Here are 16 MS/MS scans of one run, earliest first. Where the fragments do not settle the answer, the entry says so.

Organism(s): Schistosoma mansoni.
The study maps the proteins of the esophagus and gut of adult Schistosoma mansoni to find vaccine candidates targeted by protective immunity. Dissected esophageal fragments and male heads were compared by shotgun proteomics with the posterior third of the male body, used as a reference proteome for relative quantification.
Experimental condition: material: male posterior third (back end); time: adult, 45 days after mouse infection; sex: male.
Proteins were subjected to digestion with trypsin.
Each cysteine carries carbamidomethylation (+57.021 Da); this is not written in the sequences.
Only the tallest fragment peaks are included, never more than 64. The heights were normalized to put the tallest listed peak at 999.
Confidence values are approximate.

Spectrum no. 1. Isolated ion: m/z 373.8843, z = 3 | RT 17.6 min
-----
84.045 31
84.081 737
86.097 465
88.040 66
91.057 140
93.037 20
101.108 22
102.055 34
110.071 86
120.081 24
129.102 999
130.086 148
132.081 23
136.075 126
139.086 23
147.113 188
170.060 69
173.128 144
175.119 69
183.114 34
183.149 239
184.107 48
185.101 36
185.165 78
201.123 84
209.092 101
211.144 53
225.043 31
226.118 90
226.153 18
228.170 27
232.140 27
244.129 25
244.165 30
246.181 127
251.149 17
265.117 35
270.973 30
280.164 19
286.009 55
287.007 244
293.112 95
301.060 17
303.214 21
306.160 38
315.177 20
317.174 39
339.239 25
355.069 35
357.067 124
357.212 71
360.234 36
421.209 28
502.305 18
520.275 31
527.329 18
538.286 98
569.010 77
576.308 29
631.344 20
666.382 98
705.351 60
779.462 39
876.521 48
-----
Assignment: DKPIKYEVK
Confidence: 0.99
Source protein: Hsp90 co-chaperone (Tebp), putative (A0A3Q0KHL3); Protein positions: 52-60; Species: Schistosoma mansoni
Assignments: 129.102 y1-H2O+, 84.081 immonium K-NH3, 86.097 immonium L/I, 147.113 y1+, 130.086 y1-NH3+, 246.181 y2+, 136.075 immonium Y, 666.382 y5+, 538.286 y4+, 226.118 b2-H2O+, 357.212 y3-H2O+, 88.040 a1+, 876.521 y7+, 779.462 y6+, 102.055 immonium E, 520.275 y4-H2O+, 84.045 immonium E-H2O, 421.209 int KYE, 228.170 y2-H2O+, 244.129 b2+, 339.239 int KPI, 101.108 immonium K, 631.344 int PIKYE, 502.305 int PIKY

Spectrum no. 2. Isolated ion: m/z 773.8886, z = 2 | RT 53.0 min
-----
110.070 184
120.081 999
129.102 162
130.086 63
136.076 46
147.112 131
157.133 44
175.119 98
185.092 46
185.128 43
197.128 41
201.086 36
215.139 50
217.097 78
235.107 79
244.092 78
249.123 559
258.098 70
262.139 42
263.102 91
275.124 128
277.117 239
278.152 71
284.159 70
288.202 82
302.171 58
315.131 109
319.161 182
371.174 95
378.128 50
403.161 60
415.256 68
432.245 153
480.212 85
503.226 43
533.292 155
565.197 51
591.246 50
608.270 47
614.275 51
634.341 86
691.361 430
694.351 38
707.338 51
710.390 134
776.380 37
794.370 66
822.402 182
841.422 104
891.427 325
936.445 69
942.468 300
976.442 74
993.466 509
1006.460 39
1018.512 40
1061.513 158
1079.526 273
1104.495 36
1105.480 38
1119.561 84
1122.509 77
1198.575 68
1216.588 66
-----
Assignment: GGEAITEIQNQTSAK
Confidence: 0.90
Source protein: Rna-binding protein related (A0A3Q0KFM9); Protein positions: 61-75; Species: Schistosoma mansoni
Assignments: 129.102 y1-H2O+, 147.112 y1+, 315.131 b4+, 1119.561 y10+, 244.092 b3+, 130.086 y1-NH3+, 1018.512 y9+, 776.380 y7+

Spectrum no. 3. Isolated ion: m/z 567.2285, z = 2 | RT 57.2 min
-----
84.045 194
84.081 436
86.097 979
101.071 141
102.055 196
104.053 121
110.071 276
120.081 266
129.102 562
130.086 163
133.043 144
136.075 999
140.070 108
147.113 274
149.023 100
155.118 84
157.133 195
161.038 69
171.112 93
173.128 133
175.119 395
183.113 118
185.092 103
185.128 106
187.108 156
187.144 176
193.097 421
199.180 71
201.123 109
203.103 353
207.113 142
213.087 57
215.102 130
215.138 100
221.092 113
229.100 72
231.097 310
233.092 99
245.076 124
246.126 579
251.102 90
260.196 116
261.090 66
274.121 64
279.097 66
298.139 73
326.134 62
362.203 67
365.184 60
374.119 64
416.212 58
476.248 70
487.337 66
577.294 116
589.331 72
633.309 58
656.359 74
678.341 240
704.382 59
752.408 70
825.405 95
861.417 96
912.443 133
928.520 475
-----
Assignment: YDEM[Oxidation]VDAM[Oxidation]K
Confidence: 0.90
Source protein: 14-3-3 epsilon (Q9U491); Protein positions: 20-28; Species: Schistosoma mansoni
Assignments: 136.075 immonium Y, 129.102 y1-H2O+, 84.081 immonium K-NH3, 147.113 y1+, 102.055 immonium E, 84.045 immonium E-H2O, 130.086 y1-NH3+, 104.053 immonium M, 251.102 a2+, 279.097 b2+, 261.090 b2-H2O+, 365.184 y3+, 416.212 y4-CH4SO+

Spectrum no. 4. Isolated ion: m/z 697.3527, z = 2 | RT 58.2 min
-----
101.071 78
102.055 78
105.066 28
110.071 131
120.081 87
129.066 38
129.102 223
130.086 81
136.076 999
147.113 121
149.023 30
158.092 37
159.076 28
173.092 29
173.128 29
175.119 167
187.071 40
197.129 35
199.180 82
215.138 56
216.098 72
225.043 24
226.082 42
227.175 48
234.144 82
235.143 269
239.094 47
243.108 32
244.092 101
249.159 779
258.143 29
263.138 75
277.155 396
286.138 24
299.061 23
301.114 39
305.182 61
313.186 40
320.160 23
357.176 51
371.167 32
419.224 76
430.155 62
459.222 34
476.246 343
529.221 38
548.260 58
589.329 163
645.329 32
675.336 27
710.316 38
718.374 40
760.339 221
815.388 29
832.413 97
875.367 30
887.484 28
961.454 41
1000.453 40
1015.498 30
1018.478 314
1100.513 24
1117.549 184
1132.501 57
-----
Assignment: IYVGENEIGNASK
Confidence: 0.99
Assignments: 136.076 immonium Y, 249.159 a2+, 277.155 b2+, 476.246 y5+, 1018.478 y10+, 235.143 int YV-CO, 129.102 y1-H2O+, 1117.549 y11+, 589.329 y6+, 147.113 y1+, 244.092 int EN, 832.413 y8+, 234.144 y2+, 130.086 y1-NH3+, 102.055 immonium E, 419.224 y4+, 263.138 int YV, 216.098 int EN-CO, 430.155 int GENE, 305.182 y3+, 357.176 int NEI, 226.082 int EN-H2O, 961.454 y9+, 718.374 y7+, 187.071 int GE, 301.114 int GEN, 459.222 y5-NH3+, 243.108 int GNA, 815.388 y8-NH3+, 159.076 int AS, 286.138 int VGE, 1100.513 y11-NH3+, 320.160 int YVG

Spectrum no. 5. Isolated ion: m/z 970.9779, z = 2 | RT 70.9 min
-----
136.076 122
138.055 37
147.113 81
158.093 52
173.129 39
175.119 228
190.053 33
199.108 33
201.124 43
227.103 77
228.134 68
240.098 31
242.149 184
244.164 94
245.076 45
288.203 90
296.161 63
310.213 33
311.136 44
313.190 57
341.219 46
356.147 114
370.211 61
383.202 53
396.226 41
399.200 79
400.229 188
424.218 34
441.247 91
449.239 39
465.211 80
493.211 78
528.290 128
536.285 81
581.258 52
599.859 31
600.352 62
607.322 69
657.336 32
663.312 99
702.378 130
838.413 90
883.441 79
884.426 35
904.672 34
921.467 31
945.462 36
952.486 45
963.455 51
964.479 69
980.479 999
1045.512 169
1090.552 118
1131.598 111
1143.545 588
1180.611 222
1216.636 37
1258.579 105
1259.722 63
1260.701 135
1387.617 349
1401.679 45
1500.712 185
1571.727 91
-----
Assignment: LQQAIEDYPPEEQPQR
Confidence: 0.90
Assignments: 980.479 y8+, 1143.545 y9+, 1387.617 y11+, 175.119 y1+, 400.229 y3+, 1500.712 y12+, 242.149 b2+, 528.290 y4+, 136.076 immonium Y, 356.147 int PEE, 1258.579 y10+, 1571.727 y13+, 441.247 b4+, 883.441 y7+, 227.103 int PE, 370.211 b3+, 313.190 int QAI, 383.202 y3-NH3+, 158.093 y1-NH3+, 581.258 int PPEEQ, 963.455 y8-NH3+, 245.076 int ED, 424.218 b4-NH3+, 199.108 int PE-CO, 657.336 y5+

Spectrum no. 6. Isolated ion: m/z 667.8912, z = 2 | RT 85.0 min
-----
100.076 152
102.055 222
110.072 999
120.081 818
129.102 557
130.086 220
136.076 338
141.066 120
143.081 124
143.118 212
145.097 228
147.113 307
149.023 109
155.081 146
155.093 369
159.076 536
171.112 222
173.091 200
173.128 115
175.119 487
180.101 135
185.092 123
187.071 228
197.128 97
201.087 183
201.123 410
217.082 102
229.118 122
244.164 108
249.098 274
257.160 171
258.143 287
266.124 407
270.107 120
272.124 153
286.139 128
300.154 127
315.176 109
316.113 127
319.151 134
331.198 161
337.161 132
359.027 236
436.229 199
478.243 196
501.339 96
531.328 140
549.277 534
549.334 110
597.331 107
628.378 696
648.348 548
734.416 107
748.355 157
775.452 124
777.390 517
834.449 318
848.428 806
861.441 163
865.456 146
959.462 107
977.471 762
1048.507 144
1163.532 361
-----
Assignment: HQAVIVADLLQK
Confidence: 0.90
Source protein: ANK_REP_REGION domain-containing protein (A0A3Q0KJ74); Protein positions: 105-116; Species: Schistosoma mansoni
Assignments: 110.072 immonium H, 129.102 y1-H2O+, 266.124 b2+, 834.449 b8+, 147.113 y1+, 258.143 y2-NH3+, 249.098 b2-NH3+, 130.086 y1-NH3+, 436.229 b4+, 257.160 y2-H2O+, 319.151 b3-H2O+, 337.161 b3+, 501.339 y4+

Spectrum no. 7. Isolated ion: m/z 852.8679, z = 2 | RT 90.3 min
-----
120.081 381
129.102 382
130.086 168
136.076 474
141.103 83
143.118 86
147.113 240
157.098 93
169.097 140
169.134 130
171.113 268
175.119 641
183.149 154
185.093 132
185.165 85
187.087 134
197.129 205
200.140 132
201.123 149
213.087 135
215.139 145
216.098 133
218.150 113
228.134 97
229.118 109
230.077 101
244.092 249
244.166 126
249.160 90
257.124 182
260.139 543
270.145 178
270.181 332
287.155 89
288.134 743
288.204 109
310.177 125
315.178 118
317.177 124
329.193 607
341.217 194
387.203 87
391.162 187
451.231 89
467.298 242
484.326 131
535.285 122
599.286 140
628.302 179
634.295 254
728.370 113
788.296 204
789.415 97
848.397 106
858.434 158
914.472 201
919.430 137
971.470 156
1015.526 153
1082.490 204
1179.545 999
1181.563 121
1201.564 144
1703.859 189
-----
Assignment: TWVECSDEVM[Oxidation]AAYK
Confidence: 0.90
Source protein: Carboxypeptidase (A0A3Q0KTE8); Protein positions: 371-384; Species: Schistosoma mansoni
Assignments: 288.134 b2+, 260.139 a2+, 136.076 immonium Y, 129.102 y1-H2O+, 147.113 y1+, 130.086 y1-NH3+, 599.286 y5+, 310.177 y2+, 535.285 y5-CH4SO+, 387.203 b3+
Likely co-fragmented peptide: LGSPATPYAVDEAVCR/2 at m/z 853.42, with 171.113 b2+, 175.119 y1+, 634.295 y5+, 848.397 y7+, 858.434 b9+, 919.430 y8+, 1082.490 y9+, 1179.545 y10+

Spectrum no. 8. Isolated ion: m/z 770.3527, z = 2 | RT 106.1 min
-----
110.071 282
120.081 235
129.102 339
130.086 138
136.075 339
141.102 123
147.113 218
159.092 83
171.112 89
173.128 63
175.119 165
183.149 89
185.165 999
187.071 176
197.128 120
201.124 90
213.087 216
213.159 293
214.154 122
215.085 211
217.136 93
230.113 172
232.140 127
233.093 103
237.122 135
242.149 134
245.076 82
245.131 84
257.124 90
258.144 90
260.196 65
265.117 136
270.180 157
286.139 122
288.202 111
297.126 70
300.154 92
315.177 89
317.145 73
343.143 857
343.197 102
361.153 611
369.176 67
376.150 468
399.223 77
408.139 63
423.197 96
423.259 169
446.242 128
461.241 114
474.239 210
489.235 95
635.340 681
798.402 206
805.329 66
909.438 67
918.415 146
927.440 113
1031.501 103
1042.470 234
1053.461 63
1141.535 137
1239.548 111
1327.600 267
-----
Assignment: QTFDNVQTWMNR
Confidence: 0.60
Assignments: 120.081 immonium F, 213.087 b2-NH3+, 230.113 b2+, 175.119 y1+, 159.092 immonium W

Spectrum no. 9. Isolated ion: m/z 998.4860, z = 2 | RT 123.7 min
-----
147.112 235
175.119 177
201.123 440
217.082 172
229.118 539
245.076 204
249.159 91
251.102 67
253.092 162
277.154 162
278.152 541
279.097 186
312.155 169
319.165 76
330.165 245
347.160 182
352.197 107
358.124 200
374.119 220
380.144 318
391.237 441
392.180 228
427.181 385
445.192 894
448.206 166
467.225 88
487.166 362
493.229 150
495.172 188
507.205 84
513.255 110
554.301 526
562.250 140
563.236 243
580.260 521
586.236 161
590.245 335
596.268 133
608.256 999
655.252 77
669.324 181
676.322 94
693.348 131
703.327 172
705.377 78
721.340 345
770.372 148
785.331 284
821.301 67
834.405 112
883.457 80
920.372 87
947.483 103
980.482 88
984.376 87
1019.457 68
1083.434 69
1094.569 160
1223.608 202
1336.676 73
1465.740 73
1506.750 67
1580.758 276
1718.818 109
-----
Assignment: TLHDELEFIEGM[Oxidation]KFDR
Confidence: 0.60
Alternative assignments: MPM[Oxidation]PSSLTPFSARCQLR with an M+1 precursor (0.05)
Different peptides fit this precursor.
Assignments for the first candidate: 1580.758 y13-CH4SO+, 1223.608 y10-CH4SO+, 175.119 y1+, 1094.569 y9-CH4SO+, 493.229 b8++, 596.268 b5+, 834.405 y7-CH4SO+, 352.197 b3+, 467.225 b4+

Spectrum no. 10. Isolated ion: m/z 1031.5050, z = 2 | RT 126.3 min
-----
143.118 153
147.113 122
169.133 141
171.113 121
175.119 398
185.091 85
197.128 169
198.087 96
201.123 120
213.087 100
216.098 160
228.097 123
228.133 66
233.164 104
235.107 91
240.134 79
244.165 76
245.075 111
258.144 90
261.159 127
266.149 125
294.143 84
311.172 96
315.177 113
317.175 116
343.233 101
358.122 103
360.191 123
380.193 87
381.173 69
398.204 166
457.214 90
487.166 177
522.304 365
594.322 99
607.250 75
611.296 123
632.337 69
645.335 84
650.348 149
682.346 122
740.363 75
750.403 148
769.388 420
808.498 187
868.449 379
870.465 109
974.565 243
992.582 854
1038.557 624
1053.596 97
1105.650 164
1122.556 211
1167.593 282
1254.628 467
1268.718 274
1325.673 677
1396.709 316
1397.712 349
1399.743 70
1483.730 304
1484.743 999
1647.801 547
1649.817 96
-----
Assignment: GISSAYSAASEGIVSGYSLSR
Confidence: 0.99
Assignments: 1325.673 y13+, 1038.557 y10+, 1254.628 y12+, 769.388 y7+, 175.119 y1+, 868.449 y8+, 1397.712 y14+ isotope, 1396.709 y14+, 1483.730 y15+, 1167.593 y11+, 398.204 b5-H2O+, 143.118 a2+, 682.346 y6+, 171.113 b2+, 258.144 b3+, 240.134 b3-H2O+

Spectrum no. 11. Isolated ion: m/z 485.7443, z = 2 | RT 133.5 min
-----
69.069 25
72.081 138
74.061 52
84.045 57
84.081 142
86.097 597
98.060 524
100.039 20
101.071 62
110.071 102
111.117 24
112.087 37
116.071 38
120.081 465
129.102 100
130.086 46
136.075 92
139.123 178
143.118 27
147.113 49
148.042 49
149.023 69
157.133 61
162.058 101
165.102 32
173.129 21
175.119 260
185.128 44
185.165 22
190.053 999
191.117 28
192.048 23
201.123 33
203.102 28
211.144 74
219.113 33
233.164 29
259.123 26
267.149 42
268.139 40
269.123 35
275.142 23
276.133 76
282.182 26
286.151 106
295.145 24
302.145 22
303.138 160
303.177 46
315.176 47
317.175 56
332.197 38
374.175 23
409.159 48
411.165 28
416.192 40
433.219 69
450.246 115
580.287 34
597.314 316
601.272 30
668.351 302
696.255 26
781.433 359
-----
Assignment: [Acetyl]-M[Oxidation]LAFFQR
Confidence: 0.99
Source protein: ADP-ribosylation factor-like 10, arl10 (G4VC98); Protein positions: 1-7; Species: Schistosoma mansoni
Assignments: 190.053 b1+, 86.097 immonium L/I, 120.081 immonium F, 781.433 y6+, 597.314 y4+, 668.351 y5+, 175.119 y1+, 303.138 b2+, 450.246 y3+, 286.151 y2-NH3+, 162.058 a1+, 276.133 int FQ, 433.219 y3-NH3+, 101.071 immonium Q, 157.133 int LA-CO, 84.045 immonium Q-NH3, 303.177 y2+, 185.128 int LA, 267.149 int FF-CO, 332.197 int LAF, 112.087 immonium R-NH3, 580.287 y4-NH3+, 219.113 int AF, 191.117 int AF-CO, 295.145 int FF, 275.142 a2+, 374.175 b3+

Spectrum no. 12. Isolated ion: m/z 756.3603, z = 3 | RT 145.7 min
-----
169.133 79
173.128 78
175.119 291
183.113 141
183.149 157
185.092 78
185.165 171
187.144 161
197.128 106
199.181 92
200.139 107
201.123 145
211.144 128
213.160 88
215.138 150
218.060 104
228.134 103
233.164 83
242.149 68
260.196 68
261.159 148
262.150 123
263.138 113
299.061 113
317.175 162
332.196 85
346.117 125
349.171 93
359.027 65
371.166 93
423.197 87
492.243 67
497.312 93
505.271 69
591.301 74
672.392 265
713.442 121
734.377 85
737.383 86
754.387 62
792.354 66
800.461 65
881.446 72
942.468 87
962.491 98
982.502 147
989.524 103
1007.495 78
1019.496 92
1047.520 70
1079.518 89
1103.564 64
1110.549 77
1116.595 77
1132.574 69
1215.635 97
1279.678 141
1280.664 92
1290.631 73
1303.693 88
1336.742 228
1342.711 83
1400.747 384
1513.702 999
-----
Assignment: GCQVIACSTDSVYAHLAWTK
Confidence: 0.90
Assignments: 346.117 b3+, 218.060 b2+, 989.524 y8+, 1290.631 y11+, 505.271 y4+

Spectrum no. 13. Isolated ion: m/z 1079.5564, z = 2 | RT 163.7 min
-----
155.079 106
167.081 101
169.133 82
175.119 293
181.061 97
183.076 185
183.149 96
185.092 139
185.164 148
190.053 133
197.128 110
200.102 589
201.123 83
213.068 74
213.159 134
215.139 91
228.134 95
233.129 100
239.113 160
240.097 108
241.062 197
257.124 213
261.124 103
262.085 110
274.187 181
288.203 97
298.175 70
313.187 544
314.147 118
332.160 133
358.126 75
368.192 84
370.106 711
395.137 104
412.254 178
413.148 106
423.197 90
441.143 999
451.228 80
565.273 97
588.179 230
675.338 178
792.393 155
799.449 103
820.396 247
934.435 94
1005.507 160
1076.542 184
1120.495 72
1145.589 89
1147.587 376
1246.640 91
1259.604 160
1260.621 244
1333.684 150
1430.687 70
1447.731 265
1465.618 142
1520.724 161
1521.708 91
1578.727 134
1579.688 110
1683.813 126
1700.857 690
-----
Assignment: AQIVINPYPLDNPSAWTMK
Confidence: 0.90
Source protein: T-cell immunomodulatory protein (A0A3Q0KUC6); Protein positions: 595-613; Species: Schistosoma mansoni
Assignments: 200.102 b2+, 313.187 b3+, 820.396 y7+, 183.076 b2-NH3+, 412.254 b4+, 1259.604 y11+, 261.124 y2-NH3+, 565.273 y4+, 934.435 y8+

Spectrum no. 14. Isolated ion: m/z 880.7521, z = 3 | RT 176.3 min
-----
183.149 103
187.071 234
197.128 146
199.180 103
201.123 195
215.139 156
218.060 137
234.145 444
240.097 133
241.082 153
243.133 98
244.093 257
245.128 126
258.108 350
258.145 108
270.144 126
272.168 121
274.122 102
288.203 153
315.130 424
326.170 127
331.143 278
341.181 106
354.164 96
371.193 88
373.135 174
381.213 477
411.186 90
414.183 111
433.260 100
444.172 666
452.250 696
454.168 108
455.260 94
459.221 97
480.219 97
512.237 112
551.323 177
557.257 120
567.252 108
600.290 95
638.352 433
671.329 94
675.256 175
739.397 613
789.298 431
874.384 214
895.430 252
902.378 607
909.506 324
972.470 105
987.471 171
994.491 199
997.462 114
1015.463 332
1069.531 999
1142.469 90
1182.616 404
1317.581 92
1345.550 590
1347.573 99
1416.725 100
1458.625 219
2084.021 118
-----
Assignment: ADQEIGMFSHDNIICGITSVAFSK
Confidence: 0.99
Source protein: Guanine nucleotide-binding protein subunit beta (A0A3Q0KC86); Protein positions: 256-279; Species: Schistosoma mansoni
Assignments: 1069.531 y10+, 452.250 y4+, 444.172 b4+, 739.397 y7+, 1345.550 b12+, 381.213 y3+, 234.145 y2+, 638.352 y6+, 315.130 b3+, 1182.616 y11+, 258.108 int QE, 909.506 y9+, 331.143 int ICG, 244.093 int DQ, 187.071 b2+, 1458.625 b13+, 874.384 b8-H2O+, 551.323 y5+, 373.135 int DQE, 215.139 int IT, 197.128 int IT-H2O, 218.060 int CG, 240.097 int QE-H2O, 557.257 b5+, 2084.021 y19+, 454.168 int SHDN, 258.145 int SVA, 274.122 int IC, 243.133 int EI, 480.219 int HDNI, 455.260 y9++, 371.193 int QEI

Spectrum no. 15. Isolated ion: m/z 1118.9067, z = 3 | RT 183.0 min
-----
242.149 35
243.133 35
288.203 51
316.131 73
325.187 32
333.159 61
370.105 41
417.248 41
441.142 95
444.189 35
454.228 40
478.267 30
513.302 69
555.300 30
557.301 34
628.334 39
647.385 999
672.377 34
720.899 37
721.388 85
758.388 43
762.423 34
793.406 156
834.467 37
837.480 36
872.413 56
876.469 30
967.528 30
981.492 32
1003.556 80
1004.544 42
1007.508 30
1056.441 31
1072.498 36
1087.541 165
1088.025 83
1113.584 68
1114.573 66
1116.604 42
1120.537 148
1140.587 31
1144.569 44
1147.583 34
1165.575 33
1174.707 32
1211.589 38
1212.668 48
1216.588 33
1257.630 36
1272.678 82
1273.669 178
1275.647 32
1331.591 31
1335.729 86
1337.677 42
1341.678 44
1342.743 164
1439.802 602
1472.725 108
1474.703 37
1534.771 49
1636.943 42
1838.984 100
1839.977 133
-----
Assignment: KLVGDPNLEFVEMPAM[Oxidation]QPPEIQIDPYLVR
Confidence: 0.55
Alternative assignments: KLVGDPNLEFVEM[Oxidation]PAMQPPEIQIDPYLVR (0.35)
Too few site-determining ions to place the modification firmly.
Source protein: GTP-binding nuclear protein (G4V793); Protein positions: 166-194; Species: Schistosoma mansoni
Assignments for the first candidate: 647.385 y5+, 1439.802 y12+, 1342.743 y11+, 1472.725 b13+, 1003.556 y8+, 316.131 int PAM[Oxidation], 513.302 b5+, 1113.584 b10+, 1212.668 b11+, 1341.678 b12+, 454.228 int PNLE, 837.480 b8+, 243.133 int LE, 242.149 int IQ, 444.189 int PAM[Oxidation]Q, 762.423 y6+, 557.301 b10++, 325.187 int PNL, 1007.508 y17++

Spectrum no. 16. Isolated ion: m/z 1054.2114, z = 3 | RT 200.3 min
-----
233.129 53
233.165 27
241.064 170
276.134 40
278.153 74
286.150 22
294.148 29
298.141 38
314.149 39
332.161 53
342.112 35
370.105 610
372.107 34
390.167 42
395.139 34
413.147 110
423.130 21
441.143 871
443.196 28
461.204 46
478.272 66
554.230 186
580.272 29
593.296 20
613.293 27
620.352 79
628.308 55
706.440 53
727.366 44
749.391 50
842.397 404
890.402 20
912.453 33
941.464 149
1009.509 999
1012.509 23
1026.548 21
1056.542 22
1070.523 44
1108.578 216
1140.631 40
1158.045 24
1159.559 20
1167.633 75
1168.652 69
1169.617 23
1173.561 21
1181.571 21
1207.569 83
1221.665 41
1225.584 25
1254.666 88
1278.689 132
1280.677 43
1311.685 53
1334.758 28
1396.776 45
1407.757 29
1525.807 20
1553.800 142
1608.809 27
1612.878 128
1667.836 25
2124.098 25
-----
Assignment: LRDNEVDVLLSGLENSQGLVPYEAFVQR
Confidence: 0.99
Source protein: Essential myosin light chain (Q26572); Protein positions: 116-143; Species: Schistosoma mansoni
Assignments: 1009.509 y8+, 842.397 b7+, 1108.578 y9+, 941.464 b8+, 1553.800 b14+, 1278.689 y11+, 1254.666 b11+, 620.352 y5+, 1167.633 b10+, 628.308 b5+, 1311.685 b12+, 749.391 y6+, 461.204 int PYEA, 727.366 b6+, 390.167 int PYE, 1221.665 y10+, 912.453 y7+, 1407.757 b13-NH3+, 1667.836 b15+, 286.150 y2-NH3+, 1525.807 a14+